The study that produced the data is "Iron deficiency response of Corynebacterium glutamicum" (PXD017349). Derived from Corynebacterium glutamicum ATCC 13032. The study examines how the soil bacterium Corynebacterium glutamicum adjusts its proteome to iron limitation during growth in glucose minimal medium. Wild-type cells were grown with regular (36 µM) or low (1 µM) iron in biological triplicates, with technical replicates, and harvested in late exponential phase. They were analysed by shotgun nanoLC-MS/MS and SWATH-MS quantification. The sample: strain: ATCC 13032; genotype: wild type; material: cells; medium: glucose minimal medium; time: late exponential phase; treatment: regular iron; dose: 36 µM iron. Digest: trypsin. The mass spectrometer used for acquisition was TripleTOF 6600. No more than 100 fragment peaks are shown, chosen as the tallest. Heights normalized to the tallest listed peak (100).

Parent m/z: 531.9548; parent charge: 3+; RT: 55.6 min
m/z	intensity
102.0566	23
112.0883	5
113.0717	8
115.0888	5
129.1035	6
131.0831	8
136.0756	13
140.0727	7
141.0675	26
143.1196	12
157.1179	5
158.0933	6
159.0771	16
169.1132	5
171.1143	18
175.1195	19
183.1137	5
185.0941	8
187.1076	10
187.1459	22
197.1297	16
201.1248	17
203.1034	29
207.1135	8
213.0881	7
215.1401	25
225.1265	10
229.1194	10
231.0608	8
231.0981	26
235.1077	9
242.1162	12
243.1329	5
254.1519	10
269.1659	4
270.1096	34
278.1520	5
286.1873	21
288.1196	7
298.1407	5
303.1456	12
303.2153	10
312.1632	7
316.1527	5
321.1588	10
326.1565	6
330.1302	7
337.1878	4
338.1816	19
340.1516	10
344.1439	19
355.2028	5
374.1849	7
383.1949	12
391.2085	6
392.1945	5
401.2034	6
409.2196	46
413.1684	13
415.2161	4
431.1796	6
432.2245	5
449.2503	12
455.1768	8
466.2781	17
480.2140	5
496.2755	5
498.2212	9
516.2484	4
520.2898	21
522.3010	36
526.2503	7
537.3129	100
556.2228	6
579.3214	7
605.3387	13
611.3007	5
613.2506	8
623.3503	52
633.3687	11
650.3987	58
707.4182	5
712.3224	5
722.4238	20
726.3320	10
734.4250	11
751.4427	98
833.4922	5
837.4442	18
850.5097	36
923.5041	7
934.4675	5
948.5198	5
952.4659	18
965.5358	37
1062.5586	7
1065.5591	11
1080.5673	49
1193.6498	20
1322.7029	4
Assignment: LGTELDDVTIAYRK (prob. 99%)
Theoretical neutral mass: 1592.8410 Da | Bond coverage: 11 of 13 | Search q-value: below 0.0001 | Protein match: Cytochrome bc1 complex Rieske iron-sulfur subunit (qcrA, Q79VE8) | Neutral mass: 1592.843 Da
Peak identities: y4 = 537.3129; y6 = 751.4427; y5 = 650.3987; y9 = 1080.5673; y8 = 965.5358; y7 = 850.5097; internal-GTE-H2O = 270.1096; internal-TE-CO = 203.1034; internal-GT-H2O = 141.0675; internal-TE = 231.0981; internal-TI = 215.1401; imm(E) = 102.0566; internal-TI-CO = 187.1459; y2-NH3 = 286.1873; y4-NH3 = 520.2898; y10 = 1193.6498; internal-LDD = 344.1439; b2 = 171.1143; y3 = 466.2781; internal-VT = 201.1248; internal-TI-H2O = 197.1297; internal-GT = 159.0771; imm(Y) = 136.0756; b4-H2O = 383.1949; y3-NH3 = 449.2503; a2 = 143.1196; y5-NH3 = 633.3687; y6-NH3 = 734.4250; b7-H2O = 726.3320; internal-LD = 229.1194; y2 = 303.2153; y3-NH3++ = 225.1265; b3-H2O = 254.1519; internal-AY = 235.1077; internal-DD = 231.0608; internal-AY-CO = 207.1135; internal-GT-CO = 131.0831; y9-H2O = 1062.5586; internal-TE-H2O = 213.0881; internal-GTE = 288.1196; internal-DDV = 330.1302; internal-DDVT = 431.1796; internal-AYR = 391.2085; y1-H2O = 129.1035; b4 = 401.2034; internal-EL = 243.1329; b5-H2O = 496.2755; imm(R-NH3) = 112.0883; y7-NH3 = 833.4922; b6-H2O = 611.3007; internal-DVT = 316.1527; y8-NH3 = 948.5198; internal-DVT-H2O = 298.1407; internal-VT-H2O = 183.1137; y11 = 1322.7029; y4++ = 269.1659